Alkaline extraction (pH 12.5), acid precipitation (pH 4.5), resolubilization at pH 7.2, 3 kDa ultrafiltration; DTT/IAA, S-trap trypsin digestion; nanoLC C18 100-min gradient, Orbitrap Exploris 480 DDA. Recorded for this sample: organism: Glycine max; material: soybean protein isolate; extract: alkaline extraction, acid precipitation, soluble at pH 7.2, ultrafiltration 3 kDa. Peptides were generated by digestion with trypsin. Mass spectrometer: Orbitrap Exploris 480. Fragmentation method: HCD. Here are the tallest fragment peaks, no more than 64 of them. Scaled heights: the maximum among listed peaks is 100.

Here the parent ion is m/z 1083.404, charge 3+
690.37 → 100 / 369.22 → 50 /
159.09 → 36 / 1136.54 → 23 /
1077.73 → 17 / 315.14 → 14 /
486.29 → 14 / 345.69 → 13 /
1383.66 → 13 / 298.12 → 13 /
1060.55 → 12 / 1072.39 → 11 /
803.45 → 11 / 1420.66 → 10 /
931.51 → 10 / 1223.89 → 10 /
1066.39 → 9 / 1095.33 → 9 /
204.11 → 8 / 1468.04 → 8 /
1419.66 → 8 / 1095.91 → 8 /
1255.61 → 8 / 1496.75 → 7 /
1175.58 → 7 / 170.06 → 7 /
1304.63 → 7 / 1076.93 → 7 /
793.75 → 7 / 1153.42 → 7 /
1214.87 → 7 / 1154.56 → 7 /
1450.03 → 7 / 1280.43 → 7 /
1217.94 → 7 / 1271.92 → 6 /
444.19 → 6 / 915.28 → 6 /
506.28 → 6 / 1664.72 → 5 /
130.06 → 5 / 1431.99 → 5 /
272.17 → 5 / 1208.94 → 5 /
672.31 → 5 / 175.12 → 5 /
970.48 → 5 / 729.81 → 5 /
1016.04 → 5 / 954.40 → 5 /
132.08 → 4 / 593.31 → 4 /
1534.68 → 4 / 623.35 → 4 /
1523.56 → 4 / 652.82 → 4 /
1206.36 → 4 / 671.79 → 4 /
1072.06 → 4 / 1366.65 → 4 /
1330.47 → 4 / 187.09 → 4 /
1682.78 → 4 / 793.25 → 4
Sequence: WQEQQDEDEDEDEDDEDEQIPSHPPR, carrying a calcium ion in place of two protons (+37.947 Da) at an undetermined site, 90%
Source protein: Glycinin G4 (GY4, P02858)
Taxon: Glycine max
Neutral mass: 3247.190 Da
Matched peaks: 690.37 (y6) | 369.22 (y3) | 159.09 (Imm-W) | 1077.73 (p-NH3³⁺) | 315.14 (b2) | 345.69 (y6²⁺) | 298.12 (b2-NH3) | 1060.55 (y9) | 803.45 (y7) | 1420.66 (y12 M+1) | 931.51 (y8) | 1419.66 (y12) | 1175.58 (y10) | 1304.63 (y11) | 444.19 (b3) | 506.28 (y4) | 1431.99 (b23-NH3²⁺) | 272.17 (y2) | 175.12 (y1) | 954.40 (y16²⁺) | 593.31 (y5) | 1534.68 (y13) | 652.82 (y11²⁺) | 1330.47 (y22-NH3²⁺)